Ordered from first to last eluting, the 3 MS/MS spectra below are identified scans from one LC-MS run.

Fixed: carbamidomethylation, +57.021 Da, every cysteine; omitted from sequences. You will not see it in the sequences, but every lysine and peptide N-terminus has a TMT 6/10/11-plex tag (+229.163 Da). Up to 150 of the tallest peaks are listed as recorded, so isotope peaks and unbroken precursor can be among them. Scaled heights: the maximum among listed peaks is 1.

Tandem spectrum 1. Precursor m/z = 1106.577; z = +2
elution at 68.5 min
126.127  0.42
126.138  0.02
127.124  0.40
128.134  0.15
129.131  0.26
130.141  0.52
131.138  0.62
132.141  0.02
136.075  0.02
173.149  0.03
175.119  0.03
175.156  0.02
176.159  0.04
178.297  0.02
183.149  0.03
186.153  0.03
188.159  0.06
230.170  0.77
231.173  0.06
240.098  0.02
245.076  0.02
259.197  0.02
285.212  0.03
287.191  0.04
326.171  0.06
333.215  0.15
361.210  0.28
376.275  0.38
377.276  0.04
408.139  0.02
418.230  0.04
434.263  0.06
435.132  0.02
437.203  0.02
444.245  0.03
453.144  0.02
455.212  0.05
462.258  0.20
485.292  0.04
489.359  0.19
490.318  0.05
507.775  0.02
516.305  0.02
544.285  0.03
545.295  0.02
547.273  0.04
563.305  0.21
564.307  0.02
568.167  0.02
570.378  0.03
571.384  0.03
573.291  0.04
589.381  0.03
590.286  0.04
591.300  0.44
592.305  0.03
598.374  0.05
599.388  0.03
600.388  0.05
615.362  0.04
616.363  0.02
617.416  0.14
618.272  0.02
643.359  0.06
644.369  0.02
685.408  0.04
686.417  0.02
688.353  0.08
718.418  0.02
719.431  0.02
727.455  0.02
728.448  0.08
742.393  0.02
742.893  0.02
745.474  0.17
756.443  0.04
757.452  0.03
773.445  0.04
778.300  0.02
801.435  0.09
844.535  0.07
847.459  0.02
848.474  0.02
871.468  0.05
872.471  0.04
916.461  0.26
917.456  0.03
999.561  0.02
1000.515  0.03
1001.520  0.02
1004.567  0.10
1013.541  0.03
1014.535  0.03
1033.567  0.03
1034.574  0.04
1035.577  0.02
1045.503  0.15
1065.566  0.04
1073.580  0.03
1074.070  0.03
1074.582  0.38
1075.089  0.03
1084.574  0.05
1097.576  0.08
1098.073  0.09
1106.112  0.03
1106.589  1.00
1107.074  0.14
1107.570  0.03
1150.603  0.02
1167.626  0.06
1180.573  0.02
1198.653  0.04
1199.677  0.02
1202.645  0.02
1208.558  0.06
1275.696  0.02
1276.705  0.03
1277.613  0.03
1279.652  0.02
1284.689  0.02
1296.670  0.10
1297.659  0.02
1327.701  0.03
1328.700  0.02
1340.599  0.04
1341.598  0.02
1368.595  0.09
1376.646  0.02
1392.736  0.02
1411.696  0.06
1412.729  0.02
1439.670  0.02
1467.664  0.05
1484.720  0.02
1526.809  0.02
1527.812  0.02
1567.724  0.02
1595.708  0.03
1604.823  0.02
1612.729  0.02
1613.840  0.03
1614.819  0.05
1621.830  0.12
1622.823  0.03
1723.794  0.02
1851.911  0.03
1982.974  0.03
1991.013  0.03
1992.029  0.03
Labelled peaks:
| m/z | ion |
|---|---|
| 230.170 | tag ion |
| 131.138 | tag reporter |
| 130.141 | tag reporter |
| 591.300 | b3 |
| 126.127 | tag reporter |
| 127.124 | tag reporter |
| 376.275 | y1 |
| 361.210 | b1 |
| 916.461 | b6 |
| 129.131 | tag reporter |
| 563.305 | a3 |
| 462.258 | b2 |
| 489.359 | y2 |
| 745.474 | y4 |
| 1045.503 | b7 |
| 333.215 | a1 |
| 128.134 | tag reporter |
| 617.416 | y3 |
| 1621.830 | y11 |
| 1296.670 | y8 |
| 1004.567 | y6 |
| 1368.595 | b9 |
| 801.435 | b5 |
| 1098.073 | parent-H2O++ M+1 |
| 688.353 | b4 |
| 728.448 | y4-NH3 |
| 1097.576 | parent-H2O++ |
| 844.535 | y5 |
| 1208.558 | b8 |
| 1411.696 | y9 |
| 326.171 | PID internal |
| 434.263 | a2 |
| 1167.626 | y7 |
| 231.173 | tag ion M+1 |
| 1467.664 | b10 |
| 600.388 | y3-NH3 |
| 455.212 | EPID internal |
| 773.445 | a5 |
| 573.291 | b3-H2O |
| 1340.599 | a9 |
| 377.276 | y1 M+1 |
| 1595.708 | b11 |
| 592.305 | b3 M+1 |
| 917.456 | b6 M+1 |
| 444.245 | b2-H2O |
| 1622.823 | y11 M+1 |
| 1851.911 | y13 |
| 1180.573 | a8 |
| 245.076 | DE internal |
| 136.075 | imm(Y) |
| 1604.823 | y11-NH3 |
| 1279.652 | y8-NH3 |
| 1723.794 | b12 |
| 564.307 | a3 M+1 |
| 453.144 | EYC internal |
| 1439.670 | a10 |
| 568.167 | DEYC internal |
| 132.141 | tag reporter M+1 |
| 618.272 | PIDEY internal |
| 1341.598 | a9 M+1 |
| 778.300 | PIDEYC internal |
| 435.132 | EYC-H2O internal |
| 1150.603 | y7-NH3 |
| 1567.724 | a11 |
| 408.139 | DEY internal |
ID: MTEPIDEYCVQQLK (confidence 0.99)

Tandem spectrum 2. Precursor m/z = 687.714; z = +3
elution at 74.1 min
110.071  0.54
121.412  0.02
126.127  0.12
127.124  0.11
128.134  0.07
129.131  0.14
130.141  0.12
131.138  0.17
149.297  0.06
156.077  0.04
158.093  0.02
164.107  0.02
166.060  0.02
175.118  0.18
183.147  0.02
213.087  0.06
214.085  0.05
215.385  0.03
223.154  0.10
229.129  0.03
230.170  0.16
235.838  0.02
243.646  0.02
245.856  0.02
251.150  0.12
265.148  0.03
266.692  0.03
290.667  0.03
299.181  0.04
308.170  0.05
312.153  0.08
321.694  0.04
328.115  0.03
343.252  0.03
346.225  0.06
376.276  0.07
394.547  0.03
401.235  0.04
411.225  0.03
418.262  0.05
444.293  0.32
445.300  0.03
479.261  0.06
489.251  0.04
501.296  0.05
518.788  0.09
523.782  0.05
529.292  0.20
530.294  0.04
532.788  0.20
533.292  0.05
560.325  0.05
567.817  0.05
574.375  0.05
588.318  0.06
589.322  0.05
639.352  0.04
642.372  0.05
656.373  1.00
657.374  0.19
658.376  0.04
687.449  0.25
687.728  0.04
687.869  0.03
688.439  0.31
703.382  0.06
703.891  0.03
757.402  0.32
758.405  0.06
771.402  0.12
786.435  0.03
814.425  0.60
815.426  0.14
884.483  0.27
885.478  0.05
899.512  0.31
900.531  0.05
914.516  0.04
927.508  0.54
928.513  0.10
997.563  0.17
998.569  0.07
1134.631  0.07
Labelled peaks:
| m/z | ion |
|---|---|
| 656.373 | y6 |
| 814.425 | b6 |
| 110.071 | imm(H) |
| 927.508 | b7 |
| 757.402 | b5 |
| 444.293 | y4 |
| 899.512 | a7 |
| 884.483 | y8 |
| 529.292 | b3 |
| 532.788 | b8++ |
| 657.374 | y6 M+1 |
| 175.118 | y1 |
| 131.138 | tag reporter |
| 997.563 | y9 |
| 230.170 | tag ion |
| 129.131 | tag reporter |
| 815.426 | b6 M+1 |
| 130.141 | tag reporter |
| 251.150 | IH internal |
| 126.127 | tag reporter |
| 771.402 | y7 |
| 127.124 | tag reporter |
| 223.154 | IH-CO internal |
| 928.513 | b7 M+1 |
| 312.153 | PDV internal |
| 998.569 | y9 M+1 |
| 128.134 | tag reporter |
| 1134.631 | y10 |
| 703.382 | b11++ |
| 479.261 | HLLD internal |
| 213.087 | DP internal |
| 758.405 | b5 M+1 |
| 567.817 | y10++ |
| 308.170 | GIH internal |
| 533.292 | b8++ M+1 |
| 885.478 | y8 M+1 |
| 642.372 | b4 |
| 523.782 | b8-H2O++ |
| 501.296 | a3 |
| 658.376 | y6 M+2 |
| 401.235 | b2 |
| 639.352 | y6-NH3 |
| 530.294 | b3 M+1 |
| 229.129 | y2-NH3 |
| 445.300 | y4 M+1 |
| 328.115 | DPD internal |
| 411.225 | PDVV internal |
| 786.435 | a6 |
| 158.093 | y1-NH3 |
ID: GNQLDGIHLLDPDVVAR (confidence 0.99)

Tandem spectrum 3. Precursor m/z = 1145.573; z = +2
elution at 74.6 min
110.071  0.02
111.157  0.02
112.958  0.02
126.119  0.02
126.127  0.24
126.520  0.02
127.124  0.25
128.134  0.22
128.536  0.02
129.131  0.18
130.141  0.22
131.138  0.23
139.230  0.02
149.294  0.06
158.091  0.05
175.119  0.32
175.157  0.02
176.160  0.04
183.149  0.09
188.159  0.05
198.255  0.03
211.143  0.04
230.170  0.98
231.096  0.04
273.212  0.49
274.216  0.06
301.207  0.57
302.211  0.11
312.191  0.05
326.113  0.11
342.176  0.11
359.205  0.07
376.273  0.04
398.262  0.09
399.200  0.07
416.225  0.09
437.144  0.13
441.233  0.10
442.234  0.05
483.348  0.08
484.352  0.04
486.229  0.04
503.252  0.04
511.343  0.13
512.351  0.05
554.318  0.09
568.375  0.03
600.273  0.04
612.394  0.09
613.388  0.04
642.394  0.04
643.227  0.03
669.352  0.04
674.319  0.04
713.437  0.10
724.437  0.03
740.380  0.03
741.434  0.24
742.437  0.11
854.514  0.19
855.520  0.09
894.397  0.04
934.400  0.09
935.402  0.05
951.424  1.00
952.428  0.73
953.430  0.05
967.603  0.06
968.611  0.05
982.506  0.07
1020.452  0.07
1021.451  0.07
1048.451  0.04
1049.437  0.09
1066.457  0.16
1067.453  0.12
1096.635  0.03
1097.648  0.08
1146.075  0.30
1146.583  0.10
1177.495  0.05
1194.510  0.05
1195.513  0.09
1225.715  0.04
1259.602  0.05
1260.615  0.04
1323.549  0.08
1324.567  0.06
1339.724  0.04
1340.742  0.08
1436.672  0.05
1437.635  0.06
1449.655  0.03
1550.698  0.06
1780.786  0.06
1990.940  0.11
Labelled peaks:
| m/z | ion |
|---|---|
| 951.424 | y10 |
| 230.170 | tag ion |
| 952.428 | y10 M+1 |
| 301.207 | b1 |
| 273.212 | a1 |
| 175.119 | y1 |
| 127.124 | tag reporter |
| 741.434 | b5 |
| 126.127 | tag reporter |
| 131.138 | tag reporter |
| 128.134 | tag reporter |
| 130.141 | tag reporter |
| 854.514 | b6 |
| 129.131 | tag reporter |
| 1066.457 | y11 |
| 511.343 | b3 |
| 1067.453 | y11 M+1 |
| 742.437 | b5 M+1 |
| 342.176 | y3-NH3 |
| 302.211 | b1 M+1 |
| 441.233 | PITE internal |
| 713.437 | a5 |
| 855.520 | b6 M+1 |
| 554.318 | PITEL internal |
| 398.262 | b2 |
| 183.149 | PI-CO internal |
| 934.400 | y10-NH3 |
| 416.225 | y4 |
| 1049.437 | y11-NH3 |
| 612.394 | b4 |
| 483.348 | a3 |
| 1323.549 | y13 |
| 399.200 | y4-NH3 |
| 359.205 | y3 |
| 967.603 | b7 |
| 274.216 | a1 M+1 |
| 935.402 | y10-NH3 M+1 |
| 968.611 | b7 M+1 |
| 1177.495 | y12-NH3 |
| 1194.510 | y12 |
| 512.351 | b3 M+1 |
| 442.234 | PITE internal M+1 |
| 312.191 | PIT internal |
| 158.091 | y1-NH3 |
| 953.430 | y10 M+2 |
| 211.143 | PI internal |
| 600.273 | y6-NH3 |
| 1048.451 | y11-H2O |
| 674.319 | y7 |
| 486.229 | y5-NH3 |
| 484.352 | a3 M+1 |
| 231.096 | TE internal |
| 503.252 | y5 |
| 894.397 | y9 |
| 1339.724 | b10 |
| 1096.635 | b8 |
| 126.119 | tag reporter |
ID: APITELLEQN(deam)GGYGNSGPSR (confidence 0.99)

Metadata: Species listed for the study: Homo sapiens and Mus musculus. Recorded for this sample: method: TMT isobaric labelling, high pH reversed-phase fractionation, nanoLC-MS/MS DDA; fraction: fraction 10. Digestion was done with trypsin. Tandem mass spectra were obtained by HCD.